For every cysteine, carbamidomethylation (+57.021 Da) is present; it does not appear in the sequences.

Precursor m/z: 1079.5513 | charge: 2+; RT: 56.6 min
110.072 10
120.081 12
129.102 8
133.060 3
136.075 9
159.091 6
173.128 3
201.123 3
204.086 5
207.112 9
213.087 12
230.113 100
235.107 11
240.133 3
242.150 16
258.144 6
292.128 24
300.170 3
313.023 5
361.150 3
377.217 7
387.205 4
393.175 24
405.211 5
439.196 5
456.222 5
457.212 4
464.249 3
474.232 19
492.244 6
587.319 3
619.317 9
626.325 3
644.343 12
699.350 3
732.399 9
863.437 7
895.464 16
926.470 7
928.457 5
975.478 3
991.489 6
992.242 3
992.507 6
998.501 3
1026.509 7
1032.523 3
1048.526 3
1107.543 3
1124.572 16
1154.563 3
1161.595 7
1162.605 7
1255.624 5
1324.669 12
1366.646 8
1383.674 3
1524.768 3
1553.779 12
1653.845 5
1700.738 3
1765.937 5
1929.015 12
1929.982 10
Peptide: SFGLSIGIQMPVGHIDIYPN (0.99)
Formula: C99H152N24O28S; Precursor mass error: -2.2 ppm; Share of listed intensity explained: 69%; Bonds covered: 12 of 19; Organism: Homo sapiens; Precursor neutral mass: 2157.088 Da; Order not fixed by the main ion series: S1-F2, G7-I8, P11-V12, G13-I17
Identified fragments: y1 at 133.06, y2 at 230.11, y3 at 393.18, y8 at 928.46, y10 at 1124.57, y11 at 1255.62, y12 at 1383.67, y14 at 1553.78, b2 at 235.11, b3 at 292.13, b4 at 405.21, b5 at 492.24, b17 at 1765.94, b18 at 1929.02, y2-NH3 at 213.09, y10-NH3 at 1107.54, y12-NH3 at 1366.65, b4-H2O at 387.21, b5-H2O at 474.23, b6-H2O at 587.32, b7-H2O at 644.34, a2 at 207.11, a4 at 377.22, a5 at 464.25, int(LS-CO) at 173.13, int(LS) at 201.12, int(GLS-H2O) at 240.13, int(IQ) at 242.15, int(GLS) at 258.14, int(PVGHID) at 619.32, imm(H) at 110.07, imm(F) at 120.08, imm(Y) at 136.08

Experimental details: Sample origin: Homo sapiens. Peptide fragmentation: HCD.